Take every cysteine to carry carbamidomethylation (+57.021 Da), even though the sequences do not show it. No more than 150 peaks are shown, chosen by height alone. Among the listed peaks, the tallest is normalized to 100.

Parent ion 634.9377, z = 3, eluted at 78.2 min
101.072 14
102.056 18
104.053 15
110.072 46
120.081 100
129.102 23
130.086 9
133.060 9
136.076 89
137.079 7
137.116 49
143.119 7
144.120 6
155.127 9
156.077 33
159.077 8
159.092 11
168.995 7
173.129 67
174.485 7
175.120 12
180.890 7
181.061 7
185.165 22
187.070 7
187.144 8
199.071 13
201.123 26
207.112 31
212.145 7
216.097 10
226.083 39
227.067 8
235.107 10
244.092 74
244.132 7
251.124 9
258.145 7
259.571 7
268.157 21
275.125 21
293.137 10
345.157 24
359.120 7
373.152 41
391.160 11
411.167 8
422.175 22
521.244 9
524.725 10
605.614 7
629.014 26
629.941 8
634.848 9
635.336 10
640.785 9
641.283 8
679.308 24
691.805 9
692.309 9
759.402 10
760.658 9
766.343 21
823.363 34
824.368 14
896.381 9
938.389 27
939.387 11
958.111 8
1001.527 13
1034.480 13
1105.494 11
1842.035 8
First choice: ENFMTVDQDGSGTVEHH
Estimated confidence: confident
PTMs: none | Formula: C78H115N23O31S | Monoisotopic mass: 1901.7850 Da | Precursor error: +3.3 ppm | Matched intensity: 56% | Bonds covered: 11 of 16 | Organism: Homo sapiens | Observed mass: 1901.791 Da | Order taken from the database: E1-N2, M4-T5, V6-Q8, G12-T13
Peak labels: imm(Q) 101.072, a1 102.056, imm(M) 104.053, imm(H) 110.072, imm(F) 120.081, y1 156.077, int(GT) 159.077, int(TV-CO) 173.129, int(TV) 201.123, a2 216.097, b2-H2O 226.083, b2-NH3 227.067, b2 244.092, int(GTV) 258.145, y2-H2O 275.125, y2 293.137, int(DQD) 359.120, b3-H2O 373.152, b3 391.160, y3 422.175, y4 521.244, y10-H2O 2+ 524.725, y12 2+ 640.785, y12 2+ 13C 641.283, y6 679.308, y7 766.343, y8 823.363, y8 13C 824.368, y9 938.389, y9 13C 939.387

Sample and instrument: The sample material stems from Homo sapiens. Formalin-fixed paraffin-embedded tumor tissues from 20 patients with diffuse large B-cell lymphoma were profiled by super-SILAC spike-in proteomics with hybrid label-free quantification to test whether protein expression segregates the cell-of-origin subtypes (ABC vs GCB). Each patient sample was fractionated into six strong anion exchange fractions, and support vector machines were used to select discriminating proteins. Conditions of this sample: material: formalin-fixed paraffin-embedded tumor tissue; clinical group: diffuse large B-cell lymphoma; mixed: patient tumor and super-SILAC cell line standard; extract: tryptic peptides, strong anion exchange fractionation. Fragmentation: HCD.